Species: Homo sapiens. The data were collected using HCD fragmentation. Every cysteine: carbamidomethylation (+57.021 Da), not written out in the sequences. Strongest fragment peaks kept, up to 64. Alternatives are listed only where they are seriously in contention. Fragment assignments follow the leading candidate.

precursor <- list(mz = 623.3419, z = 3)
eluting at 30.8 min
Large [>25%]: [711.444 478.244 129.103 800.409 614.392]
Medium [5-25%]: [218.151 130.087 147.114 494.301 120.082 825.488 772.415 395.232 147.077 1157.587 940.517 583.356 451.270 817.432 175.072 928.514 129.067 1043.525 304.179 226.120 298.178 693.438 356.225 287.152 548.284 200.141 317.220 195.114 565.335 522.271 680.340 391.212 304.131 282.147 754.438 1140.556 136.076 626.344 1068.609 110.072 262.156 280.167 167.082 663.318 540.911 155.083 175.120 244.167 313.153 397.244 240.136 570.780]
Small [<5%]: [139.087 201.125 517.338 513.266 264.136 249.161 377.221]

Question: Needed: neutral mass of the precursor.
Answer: Taking the proton mass 1.00728 off the m/z and then multiplying by 3 gives 1867.004 Da.

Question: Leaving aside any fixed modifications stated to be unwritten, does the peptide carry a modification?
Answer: None.

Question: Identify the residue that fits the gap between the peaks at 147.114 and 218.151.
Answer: Here the gap is 71.037, a match for alanine (A) with its residue mass of 71.037.

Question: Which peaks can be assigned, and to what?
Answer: {"147.114": "y1+ +K", "218.151": "y2+ +A", "317.220": "y3+ +V", "517.338": "y5+ +SL", "614.392": "y6+ +P", "711.444": "y7+ +P", "356.225": "y7++", "825.488": "y8+ +N", "940.517": "y9+ +D", "1068.609": "y10+ +K", "175.072": "b2+ +SS", "478.244": "b4+ +FR", "800.409": "b7+ +PPQ", "928.514": "b8+ +K", "1043.525": "b9+ +D", "522.271": "b9++", "1157.587": "b10+ +N", "129.103": "y1-H2O+", "130.087": "y1-NH3+", "200.141": "y2-H2O+", "201.125": "y2-NH3+", "693.438": "y7-H2O+", "304.131": "b3-H2O+", "513.266": "b9-H2O++", "1140.556": "b10-NH3+", "570.780": "b10-NH3++", "817.432": "b15-NH3++", "147.077": "a2+", "772.415": "a7+", "195.114": "PP internal", "226.120": "PQ internal", "264.136": "PPS-H2O internal", "280.167": "PSL-H2O internal", "282.147": "PPS internal", "298.178": "PSL internal", "304.179": "FR internal", "391.212": "SFR internal", "395.232": "PPSL internal", "451.270": "PPQK internal", "494.301": "PPSLV internal", "565.335": "PPSLVA internal", "680.340": "PPQKDN internal", "120.082": "Imm-F"}

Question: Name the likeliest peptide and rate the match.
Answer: SSFRPPQKDNPPSLVAK - secure, 99%

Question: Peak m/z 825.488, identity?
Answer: The peak at m/z 825.488 belongs to y8+, i.e. the last 8 residues (NPPSLVAK), charge 1+.

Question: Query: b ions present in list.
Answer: b2, b4, b7, b8, b9 and b10.

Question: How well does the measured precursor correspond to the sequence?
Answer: m/z (calc) = 623.3390; error = +4.6 ppm.

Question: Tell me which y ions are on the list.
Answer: y1, y2, y3, y5, y6, y7, y8, y9 and y10.